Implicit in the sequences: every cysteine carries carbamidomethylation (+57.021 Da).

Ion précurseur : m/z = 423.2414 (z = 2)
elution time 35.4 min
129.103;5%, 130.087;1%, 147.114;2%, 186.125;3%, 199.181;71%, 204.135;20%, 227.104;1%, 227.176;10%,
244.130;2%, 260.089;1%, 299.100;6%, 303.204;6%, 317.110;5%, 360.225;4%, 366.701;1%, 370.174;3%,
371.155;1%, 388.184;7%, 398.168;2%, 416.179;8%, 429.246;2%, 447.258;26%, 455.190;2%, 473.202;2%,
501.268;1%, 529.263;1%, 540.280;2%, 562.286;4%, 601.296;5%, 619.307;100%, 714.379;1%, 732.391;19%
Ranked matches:
- IIGDSGVGK (prob. 35%)
- LIGDSGVGK (prob. 30%)
- ILGDSGVGK (prob. 30%)
Precursor neutral mass: 844.468 Da
Ions assigned, assuming the first: 129.103: y1-H2O, 130.087: y1-NH3, 147.114: y1, 186.125: y2-H2O, 199.181: a2, 204.135: y2, 227.176: b2, 244.130: internal SGV, 260.089: internal GDS, 303.204: y3, 317.110: internal GDSG, 360.225: y4, 366.701: y8++, 429.246: y5-H2O, 447.258: y5, 562.286: y6, 601.296: y7-H2O, 619.307: y7, 714.379: y8-H2O, 732.391: y8

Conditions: The material is from Homo sapiens. Fragmentation = HCD.